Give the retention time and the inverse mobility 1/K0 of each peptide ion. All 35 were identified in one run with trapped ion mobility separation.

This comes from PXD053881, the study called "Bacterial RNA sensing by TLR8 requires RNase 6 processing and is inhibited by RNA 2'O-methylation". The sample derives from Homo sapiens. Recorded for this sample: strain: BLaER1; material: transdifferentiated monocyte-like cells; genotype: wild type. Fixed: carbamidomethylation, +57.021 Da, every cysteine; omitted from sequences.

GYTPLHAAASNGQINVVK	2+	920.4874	37.8	1.124
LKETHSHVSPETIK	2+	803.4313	7.1	1.034
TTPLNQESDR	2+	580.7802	8.7	0.885
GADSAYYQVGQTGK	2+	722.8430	22.9	0.997
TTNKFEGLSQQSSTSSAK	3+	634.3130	14.5	0.832
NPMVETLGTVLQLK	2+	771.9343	84.3	1.103
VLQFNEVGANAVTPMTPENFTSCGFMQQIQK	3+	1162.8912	86.5	1.060
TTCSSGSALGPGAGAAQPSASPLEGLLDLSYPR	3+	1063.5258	88.4	1.060
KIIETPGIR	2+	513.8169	20.9	0.831
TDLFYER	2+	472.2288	35.0	0.820
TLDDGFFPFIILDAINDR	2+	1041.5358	95.3	1.205
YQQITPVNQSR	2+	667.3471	17.9	0.945
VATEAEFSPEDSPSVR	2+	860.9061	39.9	1.060
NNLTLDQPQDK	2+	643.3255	20.1	0.934
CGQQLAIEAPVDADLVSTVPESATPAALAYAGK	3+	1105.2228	90.5	1.381
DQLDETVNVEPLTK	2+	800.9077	57.1	1.040
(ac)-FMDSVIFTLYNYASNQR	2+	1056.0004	95.4	1.284
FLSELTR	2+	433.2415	27.3	0.792
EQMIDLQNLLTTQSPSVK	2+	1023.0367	82.7	1.177
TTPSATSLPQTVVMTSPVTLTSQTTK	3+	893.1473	75.1	1.100
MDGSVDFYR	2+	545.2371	37.7	0.868
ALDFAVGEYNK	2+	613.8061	51.7	0.919
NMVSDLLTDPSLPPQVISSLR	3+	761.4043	90.3	0.942
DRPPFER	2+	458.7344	10.7	0.790
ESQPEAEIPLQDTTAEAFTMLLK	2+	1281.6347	91.5	1.344
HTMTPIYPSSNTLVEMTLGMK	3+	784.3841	80.3	0.914
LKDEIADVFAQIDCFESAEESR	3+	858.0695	87.7	0.956
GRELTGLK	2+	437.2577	8.0	0.785
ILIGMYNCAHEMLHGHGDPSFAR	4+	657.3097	63.2	0.928
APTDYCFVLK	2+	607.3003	55.8	0.903
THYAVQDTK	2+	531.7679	6.4	0.876
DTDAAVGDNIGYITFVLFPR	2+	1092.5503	94.6	1.225
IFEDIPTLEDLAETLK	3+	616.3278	92.4	0.897
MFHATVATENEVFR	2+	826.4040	45.8	1.063
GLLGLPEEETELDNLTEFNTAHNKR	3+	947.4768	77.7	1.042